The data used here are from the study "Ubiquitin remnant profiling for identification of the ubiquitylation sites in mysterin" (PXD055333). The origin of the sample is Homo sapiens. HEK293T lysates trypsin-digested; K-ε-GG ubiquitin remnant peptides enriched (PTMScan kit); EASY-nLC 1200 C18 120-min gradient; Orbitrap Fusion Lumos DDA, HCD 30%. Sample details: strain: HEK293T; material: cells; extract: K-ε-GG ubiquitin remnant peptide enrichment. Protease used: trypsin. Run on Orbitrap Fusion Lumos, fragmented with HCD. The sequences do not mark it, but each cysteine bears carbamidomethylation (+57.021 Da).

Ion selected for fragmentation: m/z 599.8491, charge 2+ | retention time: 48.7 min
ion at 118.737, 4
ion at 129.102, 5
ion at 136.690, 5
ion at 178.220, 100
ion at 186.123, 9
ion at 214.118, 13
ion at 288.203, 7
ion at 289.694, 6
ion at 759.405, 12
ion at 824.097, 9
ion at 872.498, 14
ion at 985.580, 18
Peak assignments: 186.123 a2, 214.118 b2, 288.203 y2, 759.405 y5, 872.498 y6, 985.580 y7
ID: NVLINK[GG]DIR
Est. probability: 0.99
Runners-up: none
Modified residues: a diglycine remnant of ubiquitin on K6
Formula: C51H91N17O16
Theoretical neutral mass: 1197.6830 Da
Matched intensity: 36%
Bond coverage: 4 of 8
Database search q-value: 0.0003
Source protein: Calreticulin (CALR, P27797)
Location: 154-162